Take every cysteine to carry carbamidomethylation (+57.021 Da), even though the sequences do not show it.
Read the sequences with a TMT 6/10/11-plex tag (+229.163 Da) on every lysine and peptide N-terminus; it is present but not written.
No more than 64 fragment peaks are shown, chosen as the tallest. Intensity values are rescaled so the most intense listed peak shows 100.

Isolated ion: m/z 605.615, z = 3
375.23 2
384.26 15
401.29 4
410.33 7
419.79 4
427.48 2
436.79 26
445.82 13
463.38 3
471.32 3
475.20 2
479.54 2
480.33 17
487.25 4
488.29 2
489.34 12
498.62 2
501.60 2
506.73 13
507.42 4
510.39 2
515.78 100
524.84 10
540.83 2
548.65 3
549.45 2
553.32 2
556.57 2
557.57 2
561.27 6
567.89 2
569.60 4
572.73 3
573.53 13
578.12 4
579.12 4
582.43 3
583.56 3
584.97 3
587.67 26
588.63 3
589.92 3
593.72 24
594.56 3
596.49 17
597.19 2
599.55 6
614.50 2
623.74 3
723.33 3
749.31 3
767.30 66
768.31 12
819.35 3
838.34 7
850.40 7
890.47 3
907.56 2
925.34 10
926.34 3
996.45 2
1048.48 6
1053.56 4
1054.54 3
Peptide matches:
  GSEGTGTASAPDQSHSP (prob. 99%)
Formula: C70[13C]4H116N21[15N]O31
Calculated monoisotopic mass: 1813.8281 Da
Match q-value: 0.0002
From protein: Mitochondrial ribosomal protein S2 (Mrps2, A0ABK0L579)
Position in protein: 379-395
Taxon: Rattus norvegicus
Precursor neutral mass: 1813.823 Da
Marked peaks: 767.30 [y7] | 384.26 [y7²⁺] | 838.34 [y8 +A] | 419.79 [y8²⁺] | 925.34 [y9 +S] | 463.38 [y9²⁺] | 996.45 [y10 +A] | 819.35 [b7] | 890.47 [b8 +A] | 445.82 [b8²⁺] | 489.34 [b9²⁺ +S] | 1048.48 [b10 +A] | 524.84 [b10²⁺] | 573.53 [b11²⁺ +P] | 850.40 [b16²⁺] | 749.31 [y7-H2O] | 436.79 [b8-H2O²⁺] | 480.33 [b9-H2O²⁺] | 515.78 [b10-H2O²⁺] | 475.20 [a3] | 768.31 [y7+i] | 926.34 [y9+i]

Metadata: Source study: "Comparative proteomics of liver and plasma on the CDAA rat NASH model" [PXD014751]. Sample: Rattus norvegicus. Conditions of this sample: strain: Han Wistar (RjHan:WI); time: 12 weeks on diet; diet: CDAA and CSAA animals mixed in one TMT plex. Protein digestion was performed with trypsin. Spectra were recorded on Orbitrap Fusion Lumos using CID fragmentation. Fragment m/z values are accurate only to about 0.5.